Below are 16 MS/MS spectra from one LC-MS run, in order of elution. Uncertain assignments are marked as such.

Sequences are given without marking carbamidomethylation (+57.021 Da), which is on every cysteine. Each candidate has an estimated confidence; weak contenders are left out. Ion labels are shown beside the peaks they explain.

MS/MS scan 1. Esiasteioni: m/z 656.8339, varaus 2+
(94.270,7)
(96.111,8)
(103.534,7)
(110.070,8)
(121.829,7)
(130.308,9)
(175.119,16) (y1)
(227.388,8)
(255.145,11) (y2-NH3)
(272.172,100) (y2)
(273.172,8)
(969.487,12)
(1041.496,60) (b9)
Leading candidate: AIEAQQERDPR [low, 60%]

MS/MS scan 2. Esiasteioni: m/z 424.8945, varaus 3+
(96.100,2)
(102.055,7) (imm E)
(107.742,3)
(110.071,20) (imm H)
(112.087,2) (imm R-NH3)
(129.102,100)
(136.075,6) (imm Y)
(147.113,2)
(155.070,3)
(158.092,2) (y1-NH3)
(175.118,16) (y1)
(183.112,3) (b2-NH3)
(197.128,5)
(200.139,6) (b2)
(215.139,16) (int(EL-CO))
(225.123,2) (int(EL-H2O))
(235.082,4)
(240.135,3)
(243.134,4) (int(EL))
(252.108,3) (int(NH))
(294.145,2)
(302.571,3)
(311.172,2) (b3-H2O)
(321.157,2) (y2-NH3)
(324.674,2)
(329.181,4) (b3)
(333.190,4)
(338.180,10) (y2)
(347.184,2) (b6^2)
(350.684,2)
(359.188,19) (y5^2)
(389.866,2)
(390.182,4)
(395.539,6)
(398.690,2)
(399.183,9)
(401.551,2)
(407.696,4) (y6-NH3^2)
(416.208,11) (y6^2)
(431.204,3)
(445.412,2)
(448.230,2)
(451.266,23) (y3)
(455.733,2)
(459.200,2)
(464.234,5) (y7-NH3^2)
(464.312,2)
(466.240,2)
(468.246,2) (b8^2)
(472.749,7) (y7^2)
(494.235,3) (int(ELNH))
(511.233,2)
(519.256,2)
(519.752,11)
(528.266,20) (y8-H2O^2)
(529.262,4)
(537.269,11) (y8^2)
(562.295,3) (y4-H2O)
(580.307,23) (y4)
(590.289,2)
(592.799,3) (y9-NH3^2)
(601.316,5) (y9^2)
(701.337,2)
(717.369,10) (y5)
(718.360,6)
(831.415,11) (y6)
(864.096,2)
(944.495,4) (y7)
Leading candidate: AKELNHELYR [high, 99%]
Backbone bonds with an ion: 9 of 9 | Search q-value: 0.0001

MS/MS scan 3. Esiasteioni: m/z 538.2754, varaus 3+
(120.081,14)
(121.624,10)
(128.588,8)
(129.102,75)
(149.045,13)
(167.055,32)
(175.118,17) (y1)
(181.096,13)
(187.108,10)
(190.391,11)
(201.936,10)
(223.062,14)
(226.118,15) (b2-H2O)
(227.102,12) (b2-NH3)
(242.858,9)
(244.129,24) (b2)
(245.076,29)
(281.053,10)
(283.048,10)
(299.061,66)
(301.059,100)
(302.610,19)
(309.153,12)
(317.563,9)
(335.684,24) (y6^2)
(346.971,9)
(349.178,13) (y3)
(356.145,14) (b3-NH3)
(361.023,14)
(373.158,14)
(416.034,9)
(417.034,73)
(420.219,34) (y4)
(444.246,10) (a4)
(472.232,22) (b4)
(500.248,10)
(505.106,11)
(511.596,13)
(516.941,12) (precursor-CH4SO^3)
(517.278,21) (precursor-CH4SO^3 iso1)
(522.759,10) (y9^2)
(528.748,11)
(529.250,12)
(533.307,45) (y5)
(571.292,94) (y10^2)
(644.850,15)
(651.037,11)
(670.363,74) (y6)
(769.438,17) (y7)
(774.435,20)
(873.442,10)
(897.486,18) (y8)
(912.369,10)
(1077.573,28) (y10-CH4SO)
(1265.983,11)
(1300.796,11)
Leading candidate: KDEVPM(ox)QVHLASSR [high, 99%]
Backbone bonds with an ion: 10 of 13 | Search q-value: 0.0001

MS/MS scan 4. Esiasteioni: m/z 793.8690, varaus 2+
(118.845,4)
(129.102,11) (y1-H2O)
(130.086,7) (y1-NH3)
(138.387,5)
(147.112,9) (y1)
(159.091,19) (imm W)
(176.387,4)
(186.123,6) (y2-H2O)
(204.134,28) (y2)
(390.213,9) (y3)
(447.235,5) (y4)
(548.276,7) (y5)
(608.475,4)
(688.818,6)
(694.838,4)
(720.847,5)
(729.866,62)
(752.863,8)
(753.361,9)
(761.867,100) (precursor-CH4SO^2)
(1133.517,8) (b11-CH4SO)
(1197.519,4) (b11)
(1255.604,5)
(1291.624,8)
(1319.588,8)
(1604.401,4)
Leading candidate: SGTLREM(ox)TM(ox)TGWGK [fairly high, 90%]
Backbone bonds with an ion: 5 of 13 | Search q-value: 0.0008

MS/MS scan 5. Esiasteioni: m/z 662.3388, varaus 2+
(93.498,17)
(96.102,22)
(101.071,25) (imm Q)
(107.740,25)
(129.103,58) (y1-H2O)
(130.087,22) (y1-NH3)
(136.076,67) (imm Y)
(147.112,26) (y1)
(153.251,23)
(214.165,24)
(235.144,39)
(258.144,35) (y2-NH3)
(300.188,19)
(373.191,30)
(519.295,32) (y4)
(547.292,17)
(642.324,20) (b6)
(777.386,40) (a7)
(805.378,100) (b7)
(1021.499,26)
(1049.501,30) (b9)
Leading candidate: RLEDAGYPFQK [fairly high, 90%]
Backbone bonds with an ion: 4 of 10 | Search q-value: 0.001

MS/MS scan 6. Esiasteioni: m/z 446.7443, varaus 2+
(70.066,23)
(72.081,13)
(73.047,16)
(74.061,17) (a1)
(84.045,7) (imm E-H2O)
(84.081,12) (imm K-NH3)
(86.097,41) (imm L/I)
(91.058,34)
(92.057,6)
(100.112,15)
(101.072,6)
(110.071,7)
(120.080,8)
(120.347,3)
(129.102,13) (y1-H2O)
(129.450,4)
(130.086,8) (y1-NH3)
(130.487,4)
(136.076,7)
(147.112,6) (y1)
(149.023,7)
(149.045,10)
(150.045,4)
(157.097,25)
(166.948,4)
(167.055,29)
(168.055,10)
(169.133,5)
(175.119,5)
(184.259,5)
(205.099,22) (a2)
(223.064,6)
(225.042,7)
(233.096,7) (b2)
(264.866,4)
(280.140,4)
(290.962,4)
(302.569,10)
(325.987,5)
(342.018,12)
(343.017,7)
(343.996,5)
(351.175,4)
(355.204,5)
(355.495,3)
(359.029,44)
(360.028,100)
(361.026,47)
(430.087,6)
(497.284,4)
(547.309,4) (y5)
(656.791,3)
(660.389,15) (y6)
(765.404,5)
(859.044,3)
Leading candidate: TMIESLAK [fairly high, 90%]
Backbone bonds with an ion: 3 of 7 | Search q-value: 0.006

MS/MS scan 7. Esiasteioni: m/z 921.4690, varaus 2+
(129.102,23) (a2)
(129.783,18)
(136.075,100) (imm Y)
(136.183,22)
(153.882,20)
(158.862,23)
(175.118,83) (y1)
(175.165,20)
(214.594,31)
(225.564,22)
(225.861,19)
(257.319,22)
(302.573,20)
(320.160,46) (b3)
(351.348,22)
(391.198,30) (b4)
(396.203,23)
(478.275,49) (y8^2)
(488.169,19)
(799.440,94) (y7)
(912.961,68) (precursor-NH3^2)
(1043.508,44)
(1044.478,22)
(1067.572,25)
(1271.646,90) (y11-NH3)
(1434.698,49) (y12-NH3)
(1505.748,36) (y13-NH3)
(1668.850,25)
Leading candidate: GVYAYGFERPSAIQQR [fairly high, 90%]
Backbone bonds with an ion: 5 of 15 | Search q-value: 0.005

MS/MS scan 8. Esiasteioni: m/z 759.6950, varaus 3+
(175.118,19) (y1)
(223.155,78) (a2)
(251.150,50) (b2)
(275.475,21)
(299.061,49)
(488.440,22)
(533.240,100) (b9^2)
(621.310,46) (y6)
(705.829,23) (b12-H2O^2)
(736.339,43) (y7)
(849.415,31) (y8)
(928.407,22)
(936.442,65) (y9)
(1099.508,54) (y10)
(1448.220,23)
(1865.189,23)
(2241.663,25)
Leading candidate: HIFTGHEQDIYSLDFAGNGR [fairly high, 90%]
Backbone bonds with an ion: 8 of 19 | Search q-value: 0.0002

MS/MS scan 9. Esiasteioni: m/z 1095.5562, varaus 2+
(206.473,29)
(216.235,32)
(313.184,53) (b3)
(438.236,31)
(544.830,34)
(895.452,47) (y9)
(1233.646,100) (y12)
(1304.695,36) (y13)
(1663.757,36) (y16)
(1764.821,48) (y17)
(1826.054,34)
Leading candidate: VVNITEDDAPQIYTISGAGAR [fairly high, 90%]
Backbone bonds with an ion: 6 of 20 | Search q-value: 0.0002

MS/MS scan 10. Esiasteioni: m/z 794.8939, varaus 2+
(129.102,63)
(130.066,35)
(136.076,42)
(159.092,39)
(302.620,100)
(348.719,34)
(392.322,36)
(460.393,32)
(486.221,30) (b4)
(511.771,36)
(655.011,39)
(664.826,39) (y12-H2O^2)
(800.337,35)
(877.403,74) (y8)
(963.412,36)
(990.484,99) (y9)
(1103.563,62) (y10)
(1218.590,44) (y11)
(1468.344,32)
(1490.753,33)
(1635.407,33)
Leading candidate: LEQDILSDLADSNR [fairly high, 90%]
Backbone bonds with an ion: 4 of 13 | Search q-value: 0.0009

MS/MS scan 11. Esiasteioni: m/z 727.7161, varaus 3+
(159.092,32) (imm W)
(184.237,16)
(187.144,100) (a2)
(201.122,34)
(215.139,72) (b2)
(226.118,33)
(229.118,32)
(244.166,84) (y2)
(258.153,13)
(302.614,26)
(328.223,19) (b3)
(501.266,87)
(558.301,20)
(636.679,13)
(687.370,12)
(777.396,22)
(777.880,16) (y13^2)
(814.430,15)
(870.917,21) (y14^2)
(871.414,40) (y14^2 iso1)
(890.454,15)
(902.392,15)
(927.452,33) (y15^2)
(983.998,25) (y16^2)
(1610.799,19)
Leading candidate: TLIIWNLTRDEQAYGYPK [fairly high, 90%]
Backbone bonds with an ion: 5 of 17 | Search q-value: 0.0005

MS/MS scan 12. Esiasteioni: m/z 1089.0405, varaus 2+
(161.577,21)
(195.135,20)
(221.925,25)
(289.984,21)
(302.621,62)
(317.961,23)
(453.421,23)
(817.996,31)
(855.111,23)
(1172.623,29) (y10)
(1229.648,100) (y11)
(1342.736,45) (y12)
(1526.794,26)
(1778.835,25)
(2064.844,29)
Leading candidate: APTESYADIGGLETQIQEVR [low, 60%]

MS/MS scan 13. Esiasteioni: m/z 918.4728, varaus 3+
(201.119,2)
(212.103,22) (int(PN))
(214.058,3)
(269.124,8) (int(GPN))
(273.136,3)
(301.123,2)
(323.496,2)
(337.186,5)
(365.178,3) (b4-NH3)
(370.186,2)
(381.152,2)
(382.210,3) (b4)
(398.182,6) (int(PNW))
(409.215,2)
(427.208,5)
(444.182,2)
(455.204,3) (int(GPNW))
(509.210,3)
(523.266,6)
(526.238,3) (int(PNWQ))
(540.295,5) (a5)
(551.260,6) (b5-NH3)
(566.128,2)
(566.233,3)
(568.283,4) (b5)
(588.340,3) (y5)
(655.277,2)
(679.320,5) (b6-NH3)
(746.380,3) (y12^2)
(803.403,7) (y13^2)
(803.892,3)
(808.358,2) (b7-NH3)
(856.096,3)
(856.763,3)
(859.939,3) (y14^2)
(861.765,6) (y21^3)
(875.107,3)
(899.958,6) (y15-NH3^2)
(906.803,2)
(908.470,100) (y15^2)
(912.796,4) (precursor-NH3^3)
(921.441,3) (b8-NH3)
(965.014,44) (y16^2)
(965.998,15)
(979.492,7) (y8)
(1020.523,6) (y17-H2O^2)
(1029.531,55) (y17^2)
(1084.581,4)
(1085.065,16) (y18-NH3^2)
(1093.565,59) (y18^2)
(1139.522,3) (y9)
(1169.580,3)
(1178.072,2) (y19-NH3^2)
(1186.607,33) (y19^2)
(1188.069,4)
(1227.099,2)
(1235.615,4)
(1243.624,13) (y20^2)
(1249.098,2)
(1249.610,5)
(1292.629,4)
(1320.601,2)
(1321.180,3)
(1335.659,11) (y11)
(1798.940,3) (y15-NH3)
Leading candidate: LGPNWQELPINRPVCPYMSLVNR [high, 99%]
Backbone bonds with an ion: 14 of 22 | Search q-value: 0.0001

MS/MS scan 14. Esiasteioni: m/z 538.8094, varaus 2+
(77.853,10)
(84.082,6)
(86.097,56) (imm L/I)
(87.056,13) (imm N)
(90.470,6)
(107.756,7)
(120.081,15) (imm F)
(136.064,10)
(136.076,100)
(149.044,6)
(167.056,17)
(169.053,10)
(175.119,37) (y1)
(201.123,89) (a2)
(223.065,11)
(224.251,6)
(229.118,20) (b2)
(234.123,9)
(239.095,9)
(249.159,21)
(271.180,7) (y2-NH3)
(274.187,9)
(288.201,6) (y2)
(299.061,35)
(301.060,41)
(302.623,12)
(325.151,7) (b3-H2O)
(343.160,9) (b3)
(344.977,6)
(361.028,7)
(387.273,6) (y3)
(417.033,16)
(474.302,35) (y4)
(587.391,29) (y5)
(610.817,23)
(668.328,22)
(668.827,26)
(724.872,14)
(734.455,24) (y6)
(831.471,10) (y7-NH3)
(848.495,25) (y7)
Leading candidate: DLNFLSVIR [high, 99%]
Backbone bonds with an ion: 7 of 8 | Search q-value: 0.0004

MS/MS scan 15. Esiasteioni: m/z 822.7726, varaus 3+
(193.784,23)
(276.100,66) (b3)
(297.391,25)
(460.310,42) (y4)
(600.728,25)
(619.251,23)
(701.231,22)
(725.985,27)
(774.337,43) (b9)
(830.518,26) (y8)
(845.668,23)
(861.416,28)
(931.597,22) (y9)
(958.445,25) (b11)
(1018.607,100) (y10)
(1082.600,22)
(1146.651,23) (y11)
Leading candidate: AGM(ox)IADAGALAASGFQSTSGLLSLLK [fairly high, 90%]
Backbone bonds with an ion: 8 of 25 | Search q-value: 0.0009

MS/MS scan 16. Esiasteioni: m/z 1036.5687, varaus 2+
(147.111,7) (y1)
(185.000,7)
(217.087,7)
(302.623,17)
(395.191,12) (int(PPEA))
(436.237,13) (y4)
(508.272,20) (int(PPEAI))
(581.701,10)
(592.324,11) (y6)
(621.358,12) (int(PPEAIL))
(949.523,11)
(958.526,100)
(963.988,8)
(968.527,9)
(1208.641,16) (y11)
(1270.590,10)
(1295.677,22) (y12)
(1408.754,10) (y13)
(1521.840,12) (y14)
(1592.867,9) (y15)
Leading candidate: GVPPEAILSFINELGVTTSK [fairly high, 90%]
Backbone bonds with an ion: 8 of 19 | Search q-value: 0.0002

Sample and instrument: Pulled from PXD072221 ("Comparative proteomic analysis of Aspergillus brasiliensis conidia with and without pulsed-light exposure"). Species: Aspergillus brasiliensis CBS 101740. The sample: strain: CBS 101740; material: conidia; treatment: untreated control; dose: 0 J/cm2. The peptides result from digestion with trypsin. Mass spectrometer used: Q Exactive HF.